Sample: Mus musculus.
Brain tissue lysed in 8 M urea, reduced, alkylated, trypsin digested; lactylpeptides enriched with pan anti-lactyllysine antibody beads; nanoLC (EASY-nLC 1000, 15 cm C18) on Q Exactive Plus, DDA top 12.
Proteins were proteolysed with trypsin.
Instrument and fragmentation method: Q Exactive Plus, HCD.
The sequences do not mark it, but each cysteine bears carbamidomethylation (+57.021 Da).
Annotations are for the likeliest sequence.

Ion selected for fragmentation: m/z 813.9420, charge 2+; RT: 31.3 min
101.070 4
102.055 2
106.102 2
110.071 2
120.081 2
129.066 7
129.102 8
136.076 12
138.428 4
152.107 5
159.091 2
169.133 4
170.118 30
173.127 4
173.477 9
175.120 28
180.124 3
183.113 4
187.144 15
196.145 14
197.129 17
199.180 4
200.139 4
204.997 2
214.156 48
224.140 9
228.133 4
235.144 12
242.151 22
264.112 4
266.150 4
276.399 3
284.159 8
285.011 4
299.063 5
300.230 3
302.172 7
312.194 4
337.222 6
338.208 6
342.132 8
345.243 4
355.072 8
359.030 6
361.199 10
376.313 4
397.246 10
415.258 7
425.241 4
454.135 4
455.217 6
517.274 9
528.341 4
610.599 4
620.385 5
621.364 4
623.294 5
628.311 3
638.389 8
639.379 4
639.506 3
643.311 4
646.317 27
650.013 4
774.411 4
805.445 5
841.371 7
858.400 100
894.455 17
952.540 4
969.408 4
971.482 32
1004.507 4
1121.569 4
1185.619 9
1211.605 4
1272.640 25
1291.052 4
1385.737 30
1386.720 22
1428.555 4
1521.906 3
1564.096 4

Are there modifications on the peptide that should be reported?
Yep: hydroxyisobutyrylation on K5.

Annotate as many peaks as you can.
175.12: y1
517.27: y4
646.32: y5
858.40: y7
971.48: y8
1185.62: y9
1272.64: y10
1385.74: y11
242.15: b2
628.31: y5-H2O
841.37: y7-NH3
224.14: b2-H2O
337.22: b3-H2O
338.21: b3-NH3
425.24: b4-NH3
638.39: b5-H2O
639.38: b5-NH3
101.07: a1
214.16: a2
200.14: internal IN-CO
228.13: internal IN
284.16: internal SK[+86.0368]-H2O
302.17: internal SK[+86.0368]
342.13: internal PDE
397.25: internal LSK[+86.0368]-H2O
415.26: internal LSK[+86.0368]
455.22: internal IPDE
528.34: internal ILSK[+86.0368]
102.06: Imm-E

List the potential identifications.
QILSK[+86.0368]IPDEINDR
How sure: 90%
Alternative assignments: nothing close

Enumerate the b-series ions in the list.
b2.

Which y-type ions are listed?
y1, y4, y5, y7, y8, y9, y10 and y11.

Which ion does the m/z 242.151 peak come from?
The identity of the m/z 242.151 peak is b2: the first 2 residues (QI), charge 1+.